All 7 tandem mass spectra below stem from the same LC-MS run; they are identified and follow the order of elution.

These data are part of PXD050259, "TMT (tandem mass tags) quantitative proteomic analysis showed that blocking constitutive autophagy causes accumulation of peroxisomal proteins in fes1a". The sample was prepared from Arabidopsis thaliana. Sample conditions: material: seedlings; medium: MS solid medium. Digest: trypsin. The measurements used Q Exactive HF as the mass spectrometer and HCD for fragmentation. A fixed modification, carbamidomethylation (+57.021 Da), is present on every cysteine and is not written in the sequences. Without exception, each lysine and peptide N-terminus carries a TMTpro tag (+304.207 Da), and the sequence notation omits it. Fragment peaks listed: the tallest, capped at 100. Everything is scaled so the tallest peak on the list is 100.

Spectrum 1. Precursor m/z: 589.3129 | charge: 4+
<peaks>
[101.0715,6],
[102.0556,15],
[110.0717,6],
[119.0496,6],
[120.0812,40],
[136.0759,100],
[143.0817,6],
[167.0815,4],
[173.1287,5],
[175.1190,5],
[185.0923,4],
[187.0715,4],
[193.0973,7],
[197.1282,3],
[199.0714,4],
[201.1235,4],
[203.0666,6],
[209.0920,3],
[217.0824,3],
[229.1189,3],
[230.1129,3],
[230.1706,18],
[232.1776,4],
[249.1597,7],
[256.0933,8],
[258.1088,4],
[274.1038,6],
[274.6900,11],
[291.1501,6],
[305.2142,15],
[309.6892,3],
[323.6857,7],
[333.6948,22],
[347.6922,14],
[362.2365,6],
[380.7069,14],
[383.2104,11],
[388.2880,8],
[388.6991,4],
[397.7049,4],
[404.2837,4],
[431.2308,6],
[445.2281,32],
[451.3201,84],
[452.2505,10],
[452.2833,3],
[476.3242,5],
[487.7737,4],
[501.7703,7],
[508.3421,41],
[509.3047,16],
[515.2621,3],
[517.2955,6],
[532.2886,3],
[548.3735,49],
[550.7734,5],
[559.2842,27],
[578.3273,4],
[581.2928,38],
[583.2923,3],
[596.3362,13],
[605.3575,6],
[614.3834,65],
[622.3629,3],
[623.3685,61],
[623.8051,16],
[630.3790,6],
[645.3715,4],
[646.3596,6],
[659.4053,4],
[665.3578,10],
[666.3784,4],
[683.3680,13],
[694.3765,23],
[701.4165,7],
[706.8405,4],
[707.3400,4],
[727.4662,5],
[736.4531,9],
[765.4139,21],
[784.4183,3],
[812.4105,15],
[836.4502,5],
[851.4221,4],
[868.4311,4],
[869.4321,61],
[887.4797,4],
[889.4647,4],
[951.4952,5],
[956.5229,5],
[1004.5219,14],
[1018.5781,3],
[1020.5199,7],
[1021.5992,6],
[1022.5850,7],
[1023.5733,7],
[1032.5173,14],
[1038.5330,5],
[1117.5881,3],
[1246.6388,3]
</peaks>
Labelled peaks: 451.3201 -> y1 | 548.3735 -> y2 | 274.6900 -> y2++ | 452.2833 -> b1 | 509.3047 -> b2 | 646.3596 -> b3 | 323.6857 -> b3++ | 380.7069 -> b4++ | 445.2281 -> b5++ | 501.7703 -> b6++ | 559.2842 -> b7++ | 623.8051 -> b8++ | 659.4053 -> y3-NH3 | 550.7734 -> b7-NH3++ | 706.8405 -> b10-H2O++ | 707.3400 -> b10-NH3++ | 101.0715 -> imm Q | 102.0556 -> imm E | 110.0717 -> imm H | 120.0812 -> imm F | 305.2142 -> tag ion
Candidates, best first:
1. FGHNEIDEPSFTQPK (secure)
Matched intensity: 30%; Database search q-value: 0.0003; Measured neutral mass: 2353.222 Da
Probable co-eluting peptide: GFSSEGYIDGK (3+), giving 508.3421 -> y2 | 596.3362 -> b3 | 623.3685 -> y3 | 683.3680 -> b4 | 736.4531 -> y4 | 812.4105 -> b5 | 869.4321 -> b6

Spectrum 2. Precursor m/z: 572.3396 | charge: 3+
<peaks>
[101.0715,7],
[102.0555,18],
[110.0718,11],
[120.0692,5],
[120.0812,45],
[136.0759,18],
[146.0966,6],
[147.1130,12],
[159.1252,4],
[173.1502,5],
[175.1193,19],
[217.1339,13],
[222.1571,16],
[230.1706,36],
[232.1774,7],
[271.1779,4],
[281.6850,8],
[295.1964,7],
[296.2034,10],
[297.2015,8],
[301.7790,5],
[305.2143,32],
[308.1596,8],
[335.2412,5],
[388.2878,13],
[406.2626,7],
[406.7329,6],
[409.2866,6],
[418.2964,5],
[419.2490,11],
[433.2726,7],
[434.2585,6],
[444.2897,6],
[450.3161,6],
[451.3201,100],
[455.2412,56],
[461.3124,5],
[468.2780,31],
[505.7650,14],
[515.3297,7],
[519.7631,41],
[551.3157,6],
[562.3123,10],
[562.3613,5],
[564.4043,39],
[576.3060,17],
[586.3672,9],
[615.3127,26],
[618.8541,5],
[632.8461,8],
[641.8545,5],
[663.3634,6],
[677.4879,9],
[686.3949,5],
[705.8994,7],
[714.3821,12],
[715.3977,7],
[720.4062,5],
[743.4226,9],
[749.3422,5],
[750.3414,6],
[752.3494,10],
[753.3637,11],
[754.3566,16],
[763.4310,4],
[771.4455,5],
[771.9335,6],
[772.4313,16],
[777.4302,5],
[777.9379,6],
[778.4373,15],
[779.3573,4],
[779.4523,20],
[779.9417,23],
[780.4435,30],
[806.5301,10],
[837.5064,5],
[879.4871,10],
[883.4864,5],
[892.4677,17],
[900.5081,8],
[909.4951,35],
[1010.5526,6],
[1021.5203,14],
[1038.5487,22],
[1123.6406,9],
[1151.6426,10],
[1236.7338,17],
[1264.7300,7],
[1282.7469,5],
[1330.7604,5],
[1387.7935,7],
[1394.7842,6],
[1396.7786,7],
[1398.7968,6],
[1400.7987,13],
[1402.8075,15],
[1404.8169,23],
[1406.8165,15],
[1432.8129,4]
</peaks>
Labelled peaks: 451.3201 -> y1 | 564.4043 -> y2 | 677.4879 -> y3 | 806.5301 -> y4 | 461.3124 -> b1 | 455.2412 -> b5++ | 519.7631 -> b6++ | 576.3060 -> b7++ | 632.8461 -> b8++ | 720.4062 -> b3-NH3 | 562.3613 -> a2 | 102.0555 -> imm E | 120.0812 -> imm F | 305.2143 -> tag ion
Candidates, best first:
1. REFGDELLK (probable)
Matched intensity: 30%; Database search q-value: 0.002; Measured neutral mass: 1713.997 Da

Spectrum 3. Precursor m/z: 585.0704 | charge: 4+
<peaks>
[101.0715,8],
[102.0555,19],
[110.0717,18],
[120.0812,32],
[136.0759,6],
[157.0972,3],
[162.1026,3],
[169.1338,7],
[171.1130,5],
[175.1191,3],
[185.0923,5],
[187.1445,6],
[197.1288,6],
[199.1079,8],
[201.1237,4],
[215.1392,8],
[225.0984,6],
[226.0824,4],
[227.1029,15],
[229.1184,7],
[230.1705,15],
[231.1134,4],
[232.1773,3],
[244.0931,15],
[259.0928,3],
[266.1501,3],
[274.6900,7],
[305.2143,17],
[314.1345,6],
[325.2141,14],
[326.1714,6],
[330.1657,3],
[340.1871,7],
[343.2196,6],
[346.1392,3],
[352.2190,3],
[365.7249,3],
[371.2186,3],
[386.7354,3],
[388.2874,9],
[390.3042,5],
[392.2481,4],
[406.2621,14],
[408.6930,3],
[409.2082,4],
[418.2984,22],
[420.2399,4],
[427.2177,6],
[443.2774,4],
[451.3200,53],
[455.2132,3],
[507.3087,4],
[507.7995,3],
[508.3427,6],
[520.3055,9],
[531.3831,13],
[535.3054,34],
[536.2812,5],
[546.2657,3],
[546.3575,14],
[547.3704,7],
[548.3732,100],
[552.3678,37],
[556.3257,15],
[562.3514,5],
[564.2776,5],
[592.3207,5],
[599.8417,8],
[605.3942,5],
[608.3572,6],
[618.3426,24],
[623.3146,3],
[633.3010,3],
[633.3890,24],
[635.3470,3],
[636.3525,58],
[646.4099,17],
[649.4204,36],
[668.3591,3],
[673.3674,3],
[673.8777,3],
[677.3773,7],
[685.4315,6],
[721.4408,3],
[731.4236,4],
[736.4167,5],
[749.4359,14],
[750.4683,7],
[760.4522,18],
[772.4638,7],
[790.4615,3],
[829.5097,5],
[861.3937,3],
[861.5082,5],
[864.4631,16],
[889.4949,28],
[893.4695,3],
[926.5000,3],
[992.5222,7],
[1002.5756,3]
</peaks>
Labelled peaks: 451.3200 -> y1 | 548.3732 -> y2 | 274.6900 -> y2++ | 685.4315 -> y3 | 343.2196 -> y3++ | 772.4638 -> y4 | 386.7354 -> y4++ | 443.2774 -> y5++ | 507.7995 -> y6++ | 556.3257 -> y7++ | 371.2186 -> y7+++ | 599.8417 -> y8++ | 406.2621 -> b1 | 535.3054 -> b2 | 636.3525 -> b3 | 749.4359 -> b4 | 864.4631 -> b5 | 992.5222 -> b6 | 893.4695 -> y13-NH3++ | 618.3426 -> b3-H2O | 731.4236 -> b4-H2O | 507.3087 -> a2 | 608.3572 -> a3 | 721.4408 -> a4 | 157.0972 -> int. SP-CO | 185.0923 -> int. SP | 187.1445 -> int. TL-CO | 197.1288 -> int. TL-H2O | 199.1079 -> int. PE-CO | 201.1237 -> int. LS | 215.1392 -> int. TL | 225.0984 -> int. SH | 227.1029 -> int. PE | 229.1184 -> int. LD | 244.0931 -> int. DQ | 314.1345 -> int. SPE | 330.1657 -> int. TLD | 340.1871 -> int. PEL | 427.2177 -> int. SPEL | 564.2776 -> int. PELSH | 101.0715 -> imm Q | 102.0555 -> imm E | 110.0717 -> imm H | 120.0812 -> imm F | 305.2143 -> tag ion
Candidates, best first:
1. TETLDQFSPELSHPK (secure)
Matched intensity: 59%; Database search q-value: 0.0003; Measured neutral mass: 2336.252 Da

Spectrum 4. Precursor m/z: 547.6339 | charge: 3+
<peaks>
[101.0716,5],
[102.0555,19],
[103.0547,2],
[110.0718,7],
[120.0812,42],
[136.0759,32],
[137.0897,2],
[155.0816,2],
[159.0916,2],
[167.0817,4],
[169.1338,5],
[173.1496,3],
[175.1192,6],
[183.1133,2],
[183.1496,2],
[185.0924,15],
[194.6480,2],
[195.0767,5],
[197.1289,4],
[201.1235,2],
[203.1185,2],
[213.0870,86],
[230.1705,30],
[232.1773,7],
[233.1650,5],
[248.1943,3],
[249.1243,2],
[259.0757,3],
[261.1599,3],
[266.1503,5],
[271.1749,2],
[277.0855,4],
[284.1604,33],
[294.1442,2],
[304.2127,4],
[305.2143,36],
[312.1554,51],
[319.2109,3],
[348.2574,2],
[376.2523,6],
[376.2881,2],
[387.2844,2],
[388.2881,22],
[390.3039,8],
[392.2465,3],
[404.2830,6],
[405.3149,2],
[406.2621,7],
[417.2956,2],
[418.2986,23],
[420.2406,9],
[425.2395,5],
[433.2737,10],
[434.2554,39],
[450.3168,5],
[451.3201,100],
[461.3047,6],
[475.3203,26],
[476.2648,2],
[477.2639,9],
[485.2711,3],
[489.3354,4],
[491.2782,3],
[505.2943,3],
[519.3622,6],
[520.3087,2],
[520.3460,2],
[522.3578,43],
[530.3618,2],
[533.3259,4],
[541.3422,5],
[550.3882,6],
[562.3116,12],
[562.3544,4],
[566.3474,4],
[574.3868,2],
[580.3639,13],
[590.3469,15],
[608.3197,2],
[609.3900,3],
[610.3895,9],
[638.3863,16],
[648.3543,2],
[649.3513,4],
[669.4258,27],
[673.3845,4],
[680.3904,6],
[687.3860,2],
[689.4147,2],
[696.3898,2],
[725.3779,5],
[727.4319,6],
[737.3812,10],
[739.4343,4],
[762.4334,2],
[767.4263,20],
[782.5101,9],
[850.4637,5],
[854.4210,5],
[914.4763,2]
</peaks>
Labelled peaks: 451.3201 -> y1 | 580.3639 -> y2 | 727.4319 -> y3 | 418.2986 -> b1 | 475.3203 -> b2 | 638.3863 -> b3 | 767.4263 -> b4 | 562.3544 -> y2-H2O | 850.4637 -> b5-CH4SO | 390.3039 -> a1 | 610.3895 -> a3 | 739.4343 -> a4 | 102.0555 -> imm E | 120.0812 -> imm F | 136.0759 -> imm Y | 305.2143 -> tag ion
Candidates, best first:
1. IGYEM(+15.99)FEK (secure)
Matched intensity: 35%; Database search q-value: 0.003; Measured neutral mass: 1639.880 Da

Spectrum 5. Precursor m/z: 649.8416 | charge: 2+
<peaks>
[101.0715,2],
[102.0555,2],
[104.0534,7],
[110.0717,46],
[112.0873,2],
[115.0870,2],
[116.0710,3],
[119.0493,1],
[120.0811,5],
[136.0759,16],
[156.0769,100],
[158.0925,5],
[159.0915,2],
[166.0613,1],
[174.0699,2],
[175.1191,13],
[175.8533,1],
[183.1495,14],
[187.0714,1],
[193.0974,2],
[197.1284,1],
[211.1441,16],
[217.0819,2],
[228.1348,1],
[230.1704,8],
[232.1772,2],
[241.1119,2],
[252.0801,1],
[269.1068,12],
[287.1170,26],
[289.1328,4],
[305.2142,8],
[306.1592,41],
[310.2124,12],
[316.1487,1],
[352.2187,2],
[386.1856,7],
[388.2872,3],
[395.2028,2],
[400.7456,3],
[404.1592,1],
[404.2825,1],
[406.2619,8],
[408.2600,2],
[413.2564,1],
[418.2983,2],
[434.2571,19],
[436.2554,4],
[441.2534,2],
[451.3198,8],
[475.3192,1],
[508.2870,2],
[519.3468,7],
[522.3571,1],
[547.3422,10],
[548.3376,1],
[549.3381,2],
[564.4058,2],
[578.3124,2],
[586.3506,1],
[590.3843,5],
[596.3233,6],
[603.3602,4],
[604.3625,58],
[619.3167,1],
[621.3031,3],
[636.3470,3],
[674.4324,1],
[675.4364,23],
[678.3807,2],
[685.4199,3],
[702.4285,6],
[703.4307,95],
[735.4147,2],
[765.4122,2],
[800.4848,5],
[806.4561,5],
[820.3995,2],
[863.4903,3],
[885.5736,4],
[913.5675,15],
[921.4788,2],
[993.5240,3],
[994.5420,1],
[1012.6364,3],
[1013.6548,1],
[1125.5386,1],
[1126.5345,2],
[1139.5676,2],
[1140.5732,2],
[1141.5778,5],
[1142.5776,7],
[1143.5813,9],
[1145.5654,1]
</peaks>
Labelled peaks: 175.1191 -> y1 | 306.1592 -> y2 | 621.3031 -> y5 | 436.2554 -> b1 | 549.3381 -> b2 | 678.3807 -> b3 | 765.4122 -> b4 | 993.5240 -> b6 | 158.0925 -> y1-NH3 | 289.1328 -> y2-NH3 | 404.1592 -> y3-NH3 | 408.2600 -> a1 | 102.0555 -> imm E | 104.0534 -> imm M | 112.0873 -> imm R-NH3 | 305.2142 -> tag ion
Candidates, best first:
1. MLESLDMR (probable)
Matched intensity: 14%; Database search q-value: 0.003; Measured neutral mass: 1297.669 Da
Probable co-eluting peptide: TLATDGYDAVQIGYR (3+), giving 395.2028 -> y3 | 508.2870 -> y4 | 519.3468 -> b2 | 590.3843 -> b3 | 636.3470 -> y5 | 735.4147 -> y6 | 806.4561 -> b5 | 921.4788 -> y8

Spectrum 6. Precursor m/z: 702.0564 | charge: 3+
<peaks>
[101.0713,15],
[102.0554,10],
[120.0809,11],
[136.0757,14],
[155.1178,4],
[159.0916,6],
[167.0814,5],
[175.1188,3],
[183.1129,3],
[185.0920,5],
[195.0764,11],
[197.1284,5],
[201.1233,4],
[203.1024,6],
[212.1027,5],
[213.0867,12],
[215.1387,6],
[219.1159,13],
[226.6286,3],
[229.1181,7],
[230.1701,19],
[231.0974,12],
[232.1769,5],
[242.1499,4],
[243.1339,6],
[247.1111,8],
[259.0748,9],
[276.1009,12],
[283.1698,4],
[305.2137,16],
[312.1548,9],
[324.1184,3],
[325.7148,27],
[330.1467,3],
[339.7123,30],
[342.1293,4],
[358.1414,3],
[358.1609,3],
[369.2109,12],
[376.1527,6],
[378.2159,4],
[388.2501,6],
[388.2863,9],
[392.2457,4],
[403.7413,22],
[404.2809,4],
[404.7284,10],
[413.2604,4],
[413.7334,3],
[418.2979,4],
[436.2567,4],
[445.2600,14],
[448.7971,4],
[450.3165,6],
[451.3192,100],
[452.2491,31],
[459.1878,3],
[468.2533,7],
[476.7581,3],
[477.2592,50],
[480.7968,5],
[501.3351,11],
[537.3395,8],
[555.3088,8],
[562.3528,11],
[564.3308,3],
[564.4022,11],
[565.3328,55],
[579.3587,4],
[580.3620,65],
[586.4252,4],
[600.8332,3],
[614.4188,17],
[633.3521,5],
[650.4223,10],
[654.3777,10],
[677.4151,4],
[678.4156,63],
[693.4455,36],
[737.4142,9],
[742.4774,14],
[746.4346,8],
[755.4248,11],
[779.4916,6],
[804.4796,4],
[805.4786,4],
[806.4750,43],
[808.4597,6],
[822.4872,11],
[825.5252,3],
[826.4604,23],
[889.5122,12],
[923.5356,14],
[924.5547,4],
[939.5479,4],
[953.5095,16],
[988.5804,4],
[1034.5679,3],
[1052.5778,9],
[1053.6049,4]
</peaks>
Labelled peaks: 451.3192 -> y1 | 580.3620 -> y2 | 693.4455 -> y3 | 822.4872 -> y4 | 923.5356 -> y5 | 452.2491 -> b1 | 565.3328 -> b2 | 678.4156 -> b3 | 806.4750 -> b4 | 953.5095 -> b5 | 1052.5778 -> b6 | 562.3528 -> y2-H2O | 804.4796 -> y4-H2O | 501.3351 -> b2-CH4SO | 614.4188 -> b3-CH4SO | 742.4774 -> b4-CH4SO | 889.5122 -> b5-CH4SO | 988.5804 -> b6-CH4SO | 1034.5679 -> b6-H2O | 537.3395 -> a2 | 650.4223 -> a3 | 201.1233 -> int. VE-CO | 203.1024 -> int. ET-CO | 213.0867 -> int. ET-H2O | 215.1387 -> int. EL-CO | 219.1159 -> int. M(+15.99)V-CO | 229.1181 -> int. VE | 231.0974 -> int. ET | 242.1499 -> int. IQ | 243.1339 -> int. EL | 247.1111 -> int. M(+15.99)V | 276.1009 -> int. QM(+15.99) | 358.1414 -> int. M(+15.99)VE-H2O | 376.1527 -> int. M(+15.99)VE | 101.0713 -> imm Q | 102.0554 -> imm E | 305.2137 -> tag ion
Candidates, best first:
1. M(+15.99)LIQM(+15.99)VETELEK (secure)
Matched intensity: 57%; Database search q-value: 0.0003; Measured neutral mass: 2103.147 Da

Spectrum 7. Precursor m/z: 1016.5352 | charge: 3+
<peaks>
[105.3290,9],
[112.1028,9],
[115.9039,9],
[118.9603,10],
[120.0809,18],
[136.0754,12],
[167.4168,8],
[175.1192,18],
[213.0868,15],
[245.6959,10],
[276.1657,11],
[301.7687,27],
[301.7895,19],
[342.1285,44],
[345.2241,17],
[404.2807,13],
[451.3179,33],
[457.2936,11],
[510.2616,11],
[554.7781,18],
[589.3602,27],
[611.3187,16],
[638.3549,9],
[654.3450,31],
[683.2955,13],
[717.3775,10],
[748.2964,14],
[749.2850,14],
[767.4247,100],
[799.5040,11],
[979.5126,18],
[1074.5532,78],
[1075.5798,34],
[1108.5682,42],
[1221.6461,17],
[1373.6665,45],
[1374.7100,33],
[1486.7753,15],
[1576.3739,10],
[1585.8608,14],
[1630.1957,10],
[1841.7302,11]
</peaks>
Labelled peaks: 175.1192 -> y1 | 345.2241 -> y3 | 1074.5532 -> y9 | 1373.6665 -> y12 | 1486.7753 -> y13 | 654.3450 -> b3 | 767.4247 -> b4 | 979.5126 -> b6 | 1108.5682 -> b7 | 1221.6461 -> b8 | 213.0868 -> int. PD | 342.1285 -> int. PDE | 120.0809 -> imm F
Candidates, best first:
1. SFDLPDELLQVLPSDPFEQLDVAR (probable)
Matched intensity: 51%; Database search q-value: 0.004; Measured neutral mass: 3046.584 Da